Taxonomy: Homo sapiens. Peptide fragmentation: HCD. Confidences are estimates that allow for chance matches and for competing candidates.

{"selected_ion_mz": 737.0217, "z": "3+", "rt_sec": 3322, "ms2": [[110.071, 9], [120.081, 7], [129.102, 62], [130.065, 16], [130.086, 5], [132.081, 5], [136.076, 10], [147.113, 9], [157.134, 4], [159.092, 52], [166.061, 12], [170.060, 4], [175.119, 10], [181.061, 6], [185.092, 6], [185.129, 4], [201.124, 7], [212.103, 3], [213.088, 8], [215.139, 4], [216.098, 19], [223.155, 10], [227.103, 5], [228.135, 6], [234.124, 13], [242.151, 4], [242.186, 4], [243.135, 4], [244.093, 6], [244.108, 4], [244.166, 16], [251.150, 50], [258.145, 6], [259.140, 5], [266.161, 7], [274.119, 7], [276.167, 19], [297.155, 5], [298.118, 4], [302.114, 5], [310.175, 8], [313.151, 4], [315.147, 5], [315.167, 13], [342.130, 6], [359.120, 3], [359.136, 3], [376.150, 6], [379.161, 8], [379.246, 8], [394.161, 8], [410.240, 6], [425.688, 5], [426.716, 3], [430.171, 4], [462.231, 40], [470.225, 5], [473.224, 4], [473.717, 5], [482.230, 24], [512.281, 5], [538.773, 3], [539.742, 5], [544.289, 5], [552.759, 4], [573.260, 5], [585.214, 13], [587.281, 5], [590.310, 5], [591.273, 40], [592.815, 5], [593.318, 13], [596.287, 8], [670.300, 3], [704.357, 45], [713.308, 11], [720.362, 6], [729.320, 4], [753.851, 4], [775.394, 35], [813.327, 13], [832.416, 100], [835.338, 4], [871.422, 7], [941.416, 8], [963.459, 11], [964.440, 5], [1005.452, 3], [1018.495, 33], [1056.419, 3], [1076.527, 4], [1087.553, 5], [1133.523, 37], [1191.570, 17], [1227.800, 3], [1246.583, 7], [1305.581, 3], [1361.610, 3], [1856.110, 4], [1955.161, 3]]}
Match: LHKPEN(+0.98)QDIDWGALEGETR
Confidence: fairly confident
Alternative assignments: LHKPENQ(+0.98)DIDWGALEGETR [doubtful]
The doubt is over which residue is modified.
Calculated monoisotopic mass: 2208.0447 Da; Precursor error: -0.7 ppm; From protein: Plastin-2 (LCP1, P13796); Residues: 377-395; Neutral mass: 2208.043 Da
Fragment annotation (top candidate): 175.119 is y1 +R; 276.167 is y2 +T; 462.231 is y4 +GE; 591.273 is y5 +E; 704.357 is y6 +L; 775.394 is y7 +A; 832.416 is y8 +G; 1018.495 is y9 +W; 1133.523 is y10 +D; 251.150 is b2 +LH; 379.246 is b3 +K; 720.362 is b6 +PEN(+0.98); 963.459 is b8 +QD; 482.230 is b8^2; 1076.527 is b9 +I; 538.773 is b9^2; 1191.570 is b10 +D; 596.287 is b10^2; 259.140 is y2-NH3; 573.260 is y5-H2O; 473.224 is b8-H2O^2; 473.717 is b8-NH3^2; 587.281 is b10-H2O^2; 223.155 is a2; 157.134 is internal AL-CO; 185.129 is internal AL; 215.139 is internal LE-CO; 216.098 is internal N(+0.98)Q-CO; 227.103 is internal PE; 242.151 is internal GAL; 243.135 is internal LE; 244.093 is internal N(+0.98)Q; 244.108 is internal WG; 266.161 is internal HK; 274.119 is internal DW-CO; 302.114 is internal DW; 315.147 is internal WGA; 342.130 is internal PEN(+0.98); 359.120 is internal N(+0.98)QD; 359.136 is internal DWG; 430.171 is internal DWGA; 470.225 is internal KPEN(+0.98); 585.214 is internal PEN(+0.98)QD; 110.071 is imm(H); 159.092 is imm(W)